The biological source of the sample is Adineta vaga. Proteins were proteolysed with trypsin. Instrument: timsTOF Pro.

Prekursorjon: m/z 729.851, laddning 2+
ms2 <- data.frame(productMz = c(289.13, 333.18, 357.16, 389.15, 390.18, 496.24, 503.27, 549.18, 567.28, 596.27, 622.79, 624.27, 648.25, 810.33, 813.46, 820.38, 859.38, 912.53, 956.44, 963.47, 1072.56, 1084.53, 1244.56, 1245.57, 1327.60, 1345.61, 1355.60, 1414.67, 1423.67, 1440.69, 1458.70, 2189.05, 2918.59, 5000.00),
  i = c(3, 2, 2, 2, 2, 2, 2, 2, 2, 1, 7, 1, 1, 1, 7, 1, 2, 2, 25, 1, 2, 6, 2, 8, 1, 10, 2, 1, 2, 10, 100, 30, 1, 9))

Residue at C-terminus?
Lysine, K.

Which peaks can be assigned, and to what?
333.18 = y3; 496.24 = y4; 567.28 = y5; 859.38 = y7; 956.44 = y8; 1084.53 = y9; 1244.56 = y10; 622.79 = y10(2+); 1345.61 = y11; 503.27 = b4; 963.47 = b8; 1327.60 = y11-H2O; 357.16 = b3-H2O; 1458.70 = prec; 624.27 = int(PEYAY)

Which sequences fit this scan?
1. LTC[+57.0215]KPEYAYGEK (0.99)

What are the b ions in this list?
b4 and b8.

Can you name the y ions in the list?
y3, y4, y5, y7, y8, y9, y10 and y11.

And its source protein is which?
peptidylprolyl isomerase (XAT740_LOCUS36695, A0A815PEA2, Adineta ricciae), residues 93 to 104.